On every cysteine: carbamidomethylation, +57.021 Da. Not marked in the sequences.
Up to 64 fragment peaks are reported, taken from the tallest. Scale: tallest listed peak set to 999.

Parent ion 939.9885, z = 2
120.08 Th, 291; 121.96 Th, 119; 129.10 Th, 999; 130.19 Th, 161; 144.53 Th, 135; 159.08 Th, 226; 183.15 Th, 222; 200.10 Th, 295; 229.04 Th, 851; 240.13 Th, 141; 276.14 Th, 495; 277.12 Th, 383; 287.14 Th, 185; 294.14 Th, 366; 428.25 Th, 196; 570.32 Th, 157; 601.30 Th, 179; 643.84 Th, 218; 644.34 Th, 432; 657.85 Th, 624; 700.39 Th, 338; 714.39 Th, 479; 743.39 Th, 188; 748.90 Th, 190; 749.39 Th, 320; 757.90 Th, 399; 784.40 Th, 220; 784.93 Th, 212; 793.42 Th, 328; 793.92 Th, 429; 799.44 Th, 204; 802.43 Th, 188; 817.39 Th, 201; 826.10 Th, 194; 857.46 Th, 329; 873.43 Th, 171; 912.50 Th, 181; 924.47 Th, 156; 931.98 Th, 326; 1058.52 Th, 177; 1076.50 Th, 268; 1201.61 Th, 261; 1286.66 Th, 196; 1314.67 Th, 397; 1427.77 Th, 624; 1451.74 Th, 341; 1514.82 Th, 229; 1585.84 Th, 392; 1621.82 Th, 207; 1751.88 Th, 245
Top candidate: KEAVSQRLCELLSAQF - confident
Mods: only the fixed ones | Calculated monoisotopic mass: 1877.9669 Da | Error: -2.4 ppm | Intensity explained: 59% | Protein match: AP-2 complex subunit alpha-2 (AP2A2, O94973) | Residues: 924-939
Annotation:
120.08 Th, 291 [F immonium]; 121.96 Th, 119 [?]; 129.10 Th, 999 [?]; 130.19 Th, 161 [?]; 144.53 Th, 135 [?]; 159.08 Th, 226 [SA internal]; 183.15 Th, 222 [?]; 200.10 Th, 295 [AQ internal]; 229.04 Th, 851 [?]; 240.13 Th, 141 [b2-H2O]; 276.14 Th, 495 [y2-H2O]; 277.12 Th, 383 [y2-NH3]; 287.14 Th, 185 [SAQ internal]; 294.14 Th, 366 [y2]; 428.25 Th, 196 [b4]; 570.32 Th, 157 [?]; 601.30 Th, 179 [b10(2+)]; 643.84 Th, 218 [?]; 644.34 Th, 432 [?]; 657.85 Th, 624 [b11(2+)]; 700.39 Th, 338 [?]; 714.39 Th, 479 [b12(2+)]; 743.39 Th, 188 [?]; 748.90 Th, 190 [b13-H2O(2+)]; 749.39 Th, 320 [b13-NH3(2+)]; 757.90 Th, 399 [b13(2+)]; 784.40 Th, 220 [b14-H2O(2+)]; 784.93 Th, 212 [?]; 793.42 Th, 328 [b14(2+)]; 793.92 Th, 429 [b14(2+) isotope]; 799.44 Th, 204 [b7]; 802.43 Th, 188 [y14-H2O(2+)]; 817.39 Th, 201 [?]; 826.10 Th, 194 [?]; 857.46 Th, 329 [b15(2+)]; 873.43 Th, 171 [?]; 912.50 Th, 181 [?]; 924.47 Th, 156 [?]; 931.98 Th, 326 [?]; 1058.52 Th, 177 [?]; 1076.50 Th, 268 [?]; 1201.61 Th, 261 [b10]; 1286.66 Th, 196 [?]; 1314.67 Th, 397 [b11]; 1427.77 Th, 624 [b12]; 1451.74 Th, 341 [y12]; 1514.82 Th, 229 [b13]; 1585.84 Th, 392 [b14]; 1621.82 Th, 207 [y14]; 1751.88 Th, 245 [?]

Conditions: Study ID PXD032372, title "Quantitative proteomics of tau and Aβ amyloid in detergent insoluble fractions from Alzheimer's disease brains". The biological source of the sample is Homo sapiens. Sample conditions: material: frontal cortex; clinical group: Alzheimer's disease. The proteins had been digested by Lys-N. Spectra were acquired by HCD fragmentation; the instrument was Orbitrap Eclipse.